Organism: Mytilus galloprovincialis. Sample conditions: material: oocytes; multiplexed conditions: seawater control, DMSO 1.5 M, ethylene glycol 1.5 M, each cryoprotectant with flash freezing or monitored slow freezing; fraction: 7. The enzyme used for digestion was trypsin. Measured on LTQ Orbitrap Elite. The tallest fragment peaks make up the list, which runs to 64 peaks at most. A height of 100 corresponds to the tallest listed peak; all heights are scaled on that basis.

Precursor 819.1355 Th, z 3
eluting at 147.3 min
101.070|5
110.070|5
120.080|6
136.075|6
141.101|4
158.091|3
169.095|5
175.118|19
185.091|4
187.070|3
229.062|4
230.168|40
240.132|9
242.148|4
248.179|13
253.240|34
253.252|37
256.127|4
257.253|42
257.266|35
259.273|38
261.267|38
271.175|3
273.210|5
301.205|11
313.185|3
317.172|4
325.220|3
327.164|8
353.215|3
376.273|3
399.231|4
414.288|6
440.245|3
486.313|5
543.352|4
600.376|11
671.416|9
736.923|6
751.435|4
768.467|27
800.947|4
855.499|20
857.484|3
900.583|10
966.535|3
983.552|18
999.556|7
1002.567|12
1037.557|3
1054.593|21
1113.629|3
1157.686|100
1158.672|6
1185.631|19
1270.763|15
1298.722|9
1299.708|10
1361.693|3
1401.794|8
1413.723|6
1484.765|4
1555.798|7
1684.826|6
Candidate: [TMT6plex]-ALK[TMT6plex]EAADIMAQSPAAIQLR (firm, 99%)
Modified residues: a TMT 6/10/11-plex tag on the N-terminus and a TMT 6/10/11-plex tag on K3
Chemical formula: C102[13C]8H189N27[15N]2O31S
Calculated monoisotopic mass: 2454.4034 Da
Mass error: -7.6 ppm
Share of listed intensity explained: 58%
Backbone bonds with an ion: 14 of 18
Precursor neutral mass: 2454.385 Da
Peak annotations:
ion	m/z
b_7	1157.686
intact tag	230.168
y_7	768.467
y_10	1054.593
y_8	855.499
y_11	1185.631
y_1	175.118
y_9	983.552
b_8	1270.763
b_1	301.205
y_5	600.376
b_4	900.583
internal PAA	240.132
y_6	671.416
y_12	1298.722
b_9	1401.794
internal SPAA	327.164
y_15	1555.798
y_13	1413.723
b_10²⁺	736.923
b_2	414.288
internal PA	169.095
a_1	273.210
b_5²⁺	486.313
imm(Q)	101.070
internal SPA	256.127
internal IQ	242.148
b_11²⁺	800.947
internal SP	185.091
y_3-NH3	399.231
y_14	1484.765
internal PA-CO	141.101
y_7-NH3	751.435
y_9-NH3	966.535
y_1-NH3	158.091
y_2-NH3	271.175
internal PAAI	353.215
internal AD	187.070
internal AIQ	313.185
y_10-NH3	1037.557